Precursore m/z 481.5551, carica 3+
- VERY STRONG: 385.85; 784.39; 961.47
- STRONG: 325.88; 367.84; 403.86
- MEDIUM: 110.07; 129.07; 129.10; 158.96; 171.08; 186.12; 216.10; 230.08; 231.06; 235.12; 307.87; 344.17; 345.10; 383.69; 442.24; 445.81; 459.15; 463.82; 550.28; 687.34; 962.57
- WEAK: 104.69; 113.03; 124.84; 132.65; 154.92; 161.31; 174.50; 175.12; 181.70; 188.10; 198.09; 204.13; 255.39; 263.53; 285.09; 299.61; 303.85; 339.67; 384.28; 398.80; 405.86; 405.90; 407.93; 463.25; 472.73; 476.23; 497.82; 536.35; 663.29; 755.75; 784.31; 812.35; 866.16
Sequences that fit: {"TNDDNVPHSATSGK": "high"}
Precursor error: +0.1 ppm; Bond coverage: 7 of 13; Taxon: Nitrososphaera viennensis; Measured neutral mass: 1441.643 Da; Peptide ends: one end was not made by the enzyme; Order taken from the database: T1-N2, D3-N5, A10-S12, G13-K14
Marked peaks:
784.39 y8
345.10 NDD internal
129.10 y1-H2O
550.28 y6
186.12 y2-H2O
216.10 b2
110.07 immonium H
442.24 y9++
687.34 y7
344.17 y7++
383.69 y8-H2O++
459.15 NDDN internal
198.09 b2-H2O
204.13 y2
463.25 y5
188.10 a2

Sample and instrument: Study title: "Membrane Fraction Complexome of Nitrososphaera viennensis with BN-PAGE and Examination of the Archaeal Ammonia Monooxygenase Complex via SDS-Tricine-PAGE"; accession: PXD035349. Sampled organism(s): Nitrososphaera viennensis EN76. Conditions of this sample: strain: EN76; material: membrane fraction; medium: freshwater medium with ammonium chloride and pyruvate; setting: continuous bioreactor culture; extract: n-dodecyl-beta-D-maltoside solubilised membrane proteins, gel bands. Proteolysis was carried out with trypsin. Instrument of acquisition: Q Exactive HF. Processing: isotope clusters collapsed and converted to charge 1; other peaks left as measured.